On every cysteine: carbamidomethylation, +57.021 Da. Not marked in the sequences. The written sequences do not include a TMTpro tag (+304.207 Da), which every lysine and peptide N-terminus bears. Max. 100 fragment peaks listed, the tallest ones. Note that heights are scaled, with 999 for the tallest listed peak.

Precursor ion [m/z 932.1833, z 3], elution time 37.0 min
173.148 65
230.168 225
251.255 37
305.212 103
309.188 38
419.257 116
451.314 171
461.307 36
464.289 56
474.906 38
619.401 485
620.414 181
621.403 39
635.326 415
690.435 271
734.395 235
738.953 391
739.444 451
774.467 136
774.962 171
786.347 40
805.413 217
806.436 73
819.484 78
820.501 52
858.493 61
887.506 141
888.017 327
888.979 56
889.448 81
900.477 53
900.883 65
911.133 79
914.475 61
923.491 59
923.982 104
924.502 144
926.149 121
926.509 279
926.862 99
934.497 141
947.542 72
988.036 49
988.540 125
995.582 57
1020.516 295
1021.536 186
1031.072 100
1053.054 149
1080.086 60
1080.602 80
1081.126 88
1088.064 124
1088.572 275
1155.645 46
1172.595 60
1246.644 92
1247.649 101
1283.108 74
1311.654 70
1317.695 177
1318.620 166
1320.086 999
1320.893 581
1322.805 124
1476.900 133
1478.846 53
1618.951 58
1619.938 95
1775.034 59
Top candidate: NTDVAQSPEAPKQEAPAK isolated at M+1
Conf.: 70%
Fragment annotation: 451.314 is y1, 619.401 is y3, 690.435 is y4, 819.484 is y5, 947.542 is y6, 1476.900 is y8, 738.953 is y8²⁺, 774.467 is y9²⁺, 887.506 is y11²⁺, 419.257 is b1, 635.326 is b3, 734.395 is b4, 1020.516 is b7, 1246.644 is b9, 988.036 is b13²⁺, 1088.064 is b15²⁺, 858.493 is internal-PKQEA, 305.212 is whole tag, 774.962 is y9²⁺ 13C, 988.540 is b13²⁺ 13C, 1088.572 is b15²⁺ 13C, 1247.649 is b9 13C

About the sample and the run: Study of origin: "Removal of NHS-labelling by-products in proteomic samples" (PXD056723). Organisms in this study: Homo sapiens and Bos taurus. The study develops a post-labelling treatment to reverse over-labelling of serine, threonine and tyrosine residues by NHS-ester isobaric (TMT) reagents, aiming to improve identification and quantitation. A BSA/casein digest was treated with methanol, ammonium hydroxide, hydroxylamine or methylamine, and TMTpro-labelled Expi293 human cell peptides were quenched with Tris, hydroxylamine or methylamine, then pooled and phospho-enriched to test compatibility with phosphopeptides. The digestion used trypsin. Fragment spectra were generated by HCD and measured on Orbitrap Ascend.